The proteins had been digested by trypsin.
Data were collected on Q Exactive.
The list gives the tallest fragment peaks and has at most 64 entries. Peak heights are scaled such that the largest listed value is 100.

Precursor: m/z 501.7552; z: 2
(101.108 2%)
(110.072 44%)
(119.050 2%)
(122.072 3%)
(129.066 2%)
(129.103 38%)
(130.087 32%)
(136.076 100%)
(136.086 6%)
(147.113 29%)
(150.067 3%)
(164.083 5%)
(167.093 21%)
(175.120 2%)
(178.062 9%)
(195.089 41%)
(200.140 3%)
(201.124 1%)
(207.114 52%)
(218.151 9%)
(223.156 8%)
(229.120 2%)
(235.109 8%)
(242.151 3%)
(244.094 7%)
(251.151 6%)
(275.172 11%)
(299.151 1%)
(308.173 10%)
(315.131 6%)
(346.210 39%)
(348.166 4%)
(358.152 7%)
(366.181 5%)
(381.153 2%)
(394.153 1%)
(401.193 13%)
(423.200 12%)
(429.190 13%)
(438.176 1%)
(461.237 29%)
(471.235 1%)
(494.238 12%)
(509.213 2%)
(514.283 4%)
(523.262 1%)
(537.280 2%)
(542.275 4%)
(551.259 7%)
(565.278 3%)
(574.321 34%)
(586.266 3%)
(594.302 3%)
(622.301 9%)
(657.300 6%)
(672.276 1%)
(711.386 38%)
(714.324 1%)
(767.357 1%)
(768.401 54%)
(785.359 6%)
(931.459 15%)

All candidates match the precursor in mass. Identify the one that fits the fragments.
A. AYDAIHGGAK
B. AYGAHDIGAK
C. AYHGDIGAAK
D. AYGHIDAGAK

D, i.e. AYGHIDAGAK. b and y ions matched to peaks: 7 for A, 8 for B, 11 for C and 14 for D.

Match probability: 0.99
Peak identities:
136.076 imm. Y
768.401 y8
207.114 a2
110.072 imm. H
195.089 internal GH
346.210 y4
129.103 y1-H2O
711.386 y7
574.321 y6
130.087 y1-NH3
461.237 y5
147.113 y1
167.093 internal GH-CO
931.459 y9
429.190 b4
401.193 a4
423.200 internal GHID
275.172 y3
308.173 internal GHI
218.151 y2
223.156 internal HI-CO
235.109 b2
358.152 internal YGH
244.094 internal DAG
785.359 b8
315.131 internal DAGA
657.300 b6
251.151 internal HI
366.181 internal HID
514.283 a5
542.275 b5
200.140 y2-H2O
229.120 internal ID
129.066 internal AG
101.108 imm. K
471.235 internal YGHI
201.124 y2-NH3